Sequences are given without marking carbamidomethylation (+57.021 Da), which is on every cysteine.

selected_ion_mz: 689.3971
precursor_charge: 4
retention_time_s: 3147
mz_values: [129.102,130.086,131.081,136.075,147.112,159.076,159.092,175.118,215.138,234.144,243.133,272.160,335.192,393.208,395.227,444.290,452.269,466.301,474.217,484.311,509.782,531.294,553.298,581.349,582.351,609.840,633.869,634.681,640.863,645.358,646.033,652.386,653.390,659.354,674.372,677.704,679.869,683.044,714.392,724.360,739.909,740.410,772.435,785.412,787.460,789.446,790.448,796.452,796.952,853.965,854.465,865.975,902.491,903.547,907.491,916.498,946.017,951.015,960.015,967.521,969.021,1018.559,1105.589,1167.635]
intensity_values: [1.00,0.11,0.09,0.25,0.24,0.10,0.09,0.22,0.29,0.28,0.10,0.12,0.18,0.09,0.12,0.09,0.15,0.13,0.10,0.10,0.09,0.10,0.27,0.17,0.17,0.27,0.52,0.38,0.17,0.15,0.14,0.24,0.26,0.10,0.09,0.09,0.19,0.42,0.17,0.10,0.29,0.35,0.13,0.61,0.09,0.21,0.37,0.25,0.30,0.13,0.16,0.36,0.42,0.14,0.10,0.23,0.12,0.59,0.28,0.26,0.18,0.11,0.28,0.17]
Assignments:
951.015 y17^2
633.869 y11^2
902.491 y16^2
740.410 y13^2 isotope
796.952 y14^2 isotope
739.909 y13^2
215.138 a2
234.144 b4-NH3^2
796.452 y14^2
175.118 y1
581.349 y10-H2O^2
714.392 y6
854.465 y15^2 isotope
466.301 b4-H2O
853.965 y15^2
243.133 b2
484.311 b4
Matches:
- EIKLELKPPDIPDSRVPIPTMPIR (90%)
Molecular formula: C125H212N32O35S | Calculated mass: 2753.5514 Da | Precursor error: +2.9 ppm | Matched intensity: 32% | Organism: Homo sapiens | Residues whose order the peaks leave open: E1-I2, K3-L4, E5-K7, P12-D13, S14-I18, P19-I23

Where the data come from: Taxonomy: Homo sapiens. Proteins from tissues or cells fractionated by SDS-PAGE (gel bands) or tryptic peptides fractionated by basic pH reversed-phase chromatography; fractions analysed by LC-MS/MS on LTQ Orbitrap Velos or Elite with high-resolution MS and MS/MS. Conditions of this sample: clinical group: histologically normal; time: fetal; material: heart; extract: basic reversed-phase peptide fractionation; method: basic reversed-phase fractionation, LTQ Orbitrap Elite; fraction: 17. The proteins had been digested by trypsin. The method of fragmentation was HCD.